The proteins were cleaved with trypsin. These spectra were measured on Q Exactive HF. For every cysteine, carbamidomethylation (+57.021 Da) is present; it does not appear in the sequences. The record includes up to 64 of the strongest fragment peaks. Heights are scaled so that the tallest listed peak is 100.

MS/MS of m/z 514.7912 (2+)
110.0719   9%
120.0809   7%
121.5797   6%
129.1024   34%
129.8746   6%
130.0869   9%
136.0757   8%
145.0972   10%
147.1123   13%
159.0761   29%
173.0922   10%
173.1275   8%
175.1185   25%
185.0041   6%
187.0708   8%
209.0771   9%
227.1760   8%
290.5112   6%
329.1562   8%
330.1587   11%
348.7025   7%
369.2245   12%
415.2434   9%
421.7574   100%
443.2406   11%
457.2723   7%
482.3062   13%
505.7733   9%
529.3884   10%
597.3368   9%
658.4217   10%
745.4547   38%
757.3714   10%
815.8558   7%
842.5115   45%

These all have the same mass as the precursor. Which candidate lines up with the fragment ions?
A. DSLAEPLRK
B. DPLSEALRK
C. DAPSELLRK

Best fit: C
b and y ions with a match: 2 for A, 2 for B and 7 for C.

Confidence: 99%
Peak assignments:
y7++	421.76
y7	842.51
y6	745.45
y1-H2O	129.10
a2	159.08
y1	147.11
y5	658.42
y1-NH3	130.09
b2	187.07
int. LL	227.18
y8++	457.27